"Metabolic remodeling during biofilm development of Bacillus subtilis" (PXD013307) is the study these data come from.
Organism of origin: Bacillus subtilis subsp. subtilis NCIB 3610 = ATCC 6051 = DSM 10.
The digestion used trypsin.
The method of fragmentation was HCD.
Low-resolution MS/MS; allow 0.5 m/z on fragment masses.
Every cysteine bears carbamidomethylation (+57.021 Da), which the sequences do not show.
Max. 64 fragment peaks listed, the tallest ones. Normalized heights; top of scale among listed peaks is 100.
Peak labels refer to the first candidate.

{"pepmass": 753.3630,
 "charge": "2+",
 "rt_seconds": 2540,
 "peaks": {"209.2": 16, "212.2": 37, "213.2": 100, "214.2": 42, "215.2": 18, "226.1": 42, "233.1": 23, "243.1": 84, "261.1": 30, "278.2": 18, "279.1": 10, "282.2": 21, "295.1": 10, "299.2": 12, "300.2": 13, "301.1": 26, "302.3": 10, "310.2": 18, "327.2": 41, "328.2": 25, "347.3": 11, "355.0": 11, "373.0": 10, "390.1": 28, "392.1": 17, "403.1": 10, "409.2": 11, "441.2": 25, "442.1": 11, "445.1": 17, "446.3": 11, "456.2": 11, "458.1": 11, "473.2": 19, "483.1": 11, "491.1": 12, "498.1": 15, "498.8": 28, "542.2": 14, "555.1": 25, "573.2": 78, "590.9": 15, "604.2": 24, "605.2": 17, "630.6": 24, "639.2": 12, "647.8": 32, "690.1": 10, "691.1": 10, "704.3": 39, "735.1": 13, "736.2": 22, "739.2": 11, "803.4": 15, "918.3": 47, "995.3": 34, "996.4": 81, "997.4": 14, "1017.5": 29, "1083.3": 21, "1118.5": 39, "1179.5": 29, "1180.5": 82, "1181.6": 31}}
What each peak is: 278.2 y2 +MK, 441.2 y3 +Y, 604.2 y4 +Y, 995.3 y7 +PYM, 1179.5 y9 +PS, 213.2 b2 +IV, 327.2 b3 +N, 261.1 y2-NH3, 310.2 b3-NH3, 299.2 a3
Peptide: IVNPSPYMYYMK
Reliability: 99%
Mods: none
Calculated mass: 1504.7094 Da
Precursor error: +1.3 ppm
Cleavages seen: 6 of 11
Source protein: Anthranilate synthase component 1 (trpE, P03963)
Organism: Bacillus subtilis
Stretches of unproven order: I1-V2, P4-S5, P6-M8, M11-K12